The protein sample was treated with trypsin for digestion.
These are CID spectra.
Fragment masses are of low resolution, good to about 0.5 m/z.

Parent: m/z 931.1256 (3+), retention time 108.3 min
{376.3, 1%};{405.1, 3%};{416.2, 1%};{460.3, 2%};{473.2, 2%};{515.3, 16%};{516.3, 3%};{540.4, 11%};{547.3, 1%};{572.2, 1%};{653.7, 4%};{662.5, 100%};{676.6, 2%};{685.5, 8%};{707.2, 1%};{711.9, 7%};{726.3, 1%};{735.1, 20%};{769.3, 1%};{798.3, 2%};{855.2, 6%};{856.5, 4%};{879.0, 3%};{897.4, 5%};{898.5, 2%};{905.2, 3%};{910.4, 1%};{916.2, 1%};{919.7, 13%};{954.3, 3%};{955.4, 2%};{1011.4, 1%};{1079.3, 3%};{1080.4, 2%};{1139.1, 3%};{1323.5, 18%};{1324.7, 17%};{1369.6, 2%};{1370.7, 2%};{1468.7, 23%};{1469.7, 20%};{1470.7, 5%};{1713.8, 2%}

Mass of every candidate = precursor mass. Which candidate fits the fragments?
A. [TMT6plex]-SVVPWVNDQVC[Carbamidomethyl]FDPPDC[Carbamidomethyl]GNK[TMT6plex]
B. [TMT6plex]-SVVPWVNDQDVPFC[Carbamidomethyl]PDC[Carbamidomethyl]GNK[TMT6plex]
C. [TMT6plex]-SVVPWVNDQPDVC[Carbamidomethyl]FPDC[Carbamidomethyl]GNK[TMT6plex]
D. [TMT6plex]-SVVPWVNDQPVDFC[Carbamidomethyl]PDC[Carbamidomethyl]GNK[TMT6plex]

Candidate B: [TMT6plex]-SVVPWVNDQDVPFC[Carbamidomethyl]PDC[Carbamidomethyl]GNK[TMT6plex].

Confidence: almost certain
Marked peaks:
416.2 → b2
460.3 → y6^2
515.3 → b3
516.3 → b3 13C
540.4 → y7^2
547.3 → y3
662.5 → y9^2
685.5 → b10^2
711.9 → y10^2
735.1 → b11^2
798.3 → b5
897.4 → b6
898.5 → b6 13C
1079.3 → y7
1080.4 → y7 13C
1139.1 → y17^2
1323.5 → y9
1324.7 → y9 13C
1369.6 → b10
1468.7 → b11
1469.7 → b11 13C